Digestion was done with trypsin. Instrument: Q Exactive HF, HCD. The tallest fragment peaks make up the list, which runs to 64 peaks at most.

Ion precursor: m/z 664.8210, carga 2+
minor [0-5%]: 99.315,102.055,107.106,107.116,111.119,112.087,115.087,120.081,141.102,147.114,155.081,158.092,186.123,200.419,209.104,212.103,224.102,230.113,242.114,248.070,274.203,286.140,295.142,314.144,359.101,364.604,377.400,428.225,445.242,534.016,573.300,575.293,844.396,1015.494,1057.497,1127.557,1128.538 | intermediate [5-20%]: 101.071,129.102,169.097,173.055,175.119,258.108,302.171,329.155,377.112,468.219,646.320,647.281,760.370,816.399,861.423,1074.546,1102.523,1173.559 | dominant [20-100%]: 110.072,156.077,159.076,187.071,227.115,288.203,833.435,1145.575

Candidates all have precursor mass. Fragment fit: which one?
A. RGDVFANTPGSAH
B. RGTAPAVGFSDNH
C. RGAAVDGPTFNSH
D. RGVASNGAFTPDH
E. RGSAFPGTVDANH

Answer: A

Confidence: 0.99
Ion assignments: [(110.072, "Imm-H"), (112.087, "Imm-R-17"), (120.081, "Imm-F"), (155.081, "internal PG"), (156.077, "y1"), (159.076, "internal SA"), (173.055, "internal GD"), (209.104, "y2-18"), (224.102, "internal PGS-18"), (227.115, "y2"), (242.114, "internal PGS"), (314.144, "y3"), (329.155, "b3"), (428.225, "b4"), (468.219, "y5"), (575.293, "b5"), (646.320, "b6"), (760.370, "b7"), (844.396, "b8-17"), (861.423, "b8"), (1015.494, "b10"), (1102.523, "b11"), (1145.575, "a12"), (1173.559, "b12")]